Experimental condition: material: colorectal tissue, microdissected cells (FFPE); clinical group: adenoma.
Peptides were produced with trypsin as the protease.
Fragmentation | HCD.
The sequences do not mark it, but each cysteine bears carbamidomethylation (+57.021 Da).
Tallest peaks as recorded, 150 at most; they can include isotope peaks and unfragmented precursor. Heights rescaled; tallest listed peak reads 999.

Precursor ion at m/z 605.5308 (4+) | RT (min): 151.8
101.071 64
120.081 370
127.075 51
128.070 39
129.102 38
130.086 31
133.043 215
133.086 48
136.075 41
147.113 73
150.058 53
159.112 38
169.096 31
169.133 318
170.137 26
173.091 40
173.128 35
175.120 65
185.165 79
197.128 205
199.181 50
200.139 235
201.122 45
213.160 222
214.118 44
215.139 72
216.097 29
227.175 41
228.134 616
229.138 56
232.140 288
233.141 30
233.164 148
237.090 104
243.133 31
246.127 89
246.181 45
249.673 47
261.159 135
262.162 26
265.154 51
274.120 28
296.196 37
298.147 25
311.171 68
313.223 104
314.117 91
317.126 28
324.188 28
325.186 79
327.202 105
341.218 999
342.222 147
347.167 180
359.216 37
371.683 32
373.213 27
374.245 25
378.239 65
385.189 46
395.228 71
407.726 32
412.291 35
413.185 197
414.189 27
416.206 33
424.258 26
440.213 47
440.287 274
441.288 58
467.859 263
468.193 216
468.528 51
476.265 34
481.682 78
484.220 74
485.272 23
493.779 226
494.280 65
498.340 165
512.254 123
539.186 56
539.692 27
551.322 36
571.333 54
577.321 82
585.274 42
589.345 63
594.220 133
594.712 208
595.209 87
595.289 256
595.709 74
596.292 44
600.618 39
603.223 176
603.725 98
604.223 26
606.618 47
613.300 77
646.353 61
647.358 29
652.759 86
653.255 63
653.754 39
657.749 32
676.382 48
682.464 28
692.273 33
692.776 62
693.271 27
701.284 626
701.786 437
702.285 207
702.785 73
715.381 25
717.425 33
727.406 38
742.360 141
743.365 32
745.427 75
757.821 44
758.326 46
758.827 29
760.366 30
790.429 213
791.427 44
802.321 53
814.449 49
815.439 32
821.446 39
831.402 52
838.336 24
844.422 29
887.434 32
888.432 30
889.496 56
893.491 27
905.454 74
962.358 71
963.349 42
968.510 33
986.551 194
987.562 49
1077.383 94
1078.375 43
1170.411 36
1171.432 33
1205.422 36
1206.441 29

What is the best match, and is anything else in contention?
{"FLLSQGVCIPVQDCGCTHN[Deamidated]GR": 0.99}

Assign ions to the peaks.
* 101.071 = imm(Q)
* 120.081 = imm(F)
* 133.043 = imm(C(cam))
* 175.120 = y1
* 232.140 = y2
* 233.141 = y2 isotope
* 233.164 = a2
* 261.159 = b2
* 262.162 = b2 isotope
* 317.126 = GVC internal
* 325.186 = PVQ internal
* 347.167 = y3
* 374.245 = b3
* 440.213 = PVQD internal
* 467.859 = y12+++
* 468.193 = y12+++ isotope
* 468.528 = y12+++ 2nd isotope
* 481.682 = y8++
* 484.220 = y4
* 585.274 = y5
* 594.220 = y10-H2O++
* 594.712 = y10-NH3++
* 595.209 = y10-NH3++ isotope
* 595.709 = y10-NH3++ 2nd isotope
* 603.223 = y10++
* 603.725 = y10++ isotope
* 604.223 = y10++ 2nd isotope
* 646.353 = b6
* 647.358 = b6 isotope
* 652.759 = y11++
* 653.255 = y11++ isotope
* 653.754 = y11++ 2nd isotope
* 692.273 = y12-H2O++
* 692.776 = y12-NH3++
* 693.271 = y12-NH3++ isotope
* 701.284 = y12++
* 701.786 = y12++ isotope
* 702.285 = y12++ 2nd isotope
* 702.785 = y12++ 3rd isotope
* 717.425 = a7
* 727.406 = b7-H2O
* 745.427 = b7
* 757.821 = y13++
* 758.326 = y13++ isotope
* 758.827 = y13++ 2nd isotope
* 802.321 = y7
* 887.434 = b8-H2O
* 888.432 = b8-H2O isotope
* 905.454 = b8
* 962.358 = y8
* 1077.383 = y9

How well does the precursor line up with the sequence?
That is an error of +2.6 ppm, since the calculated m/z is 605.5292.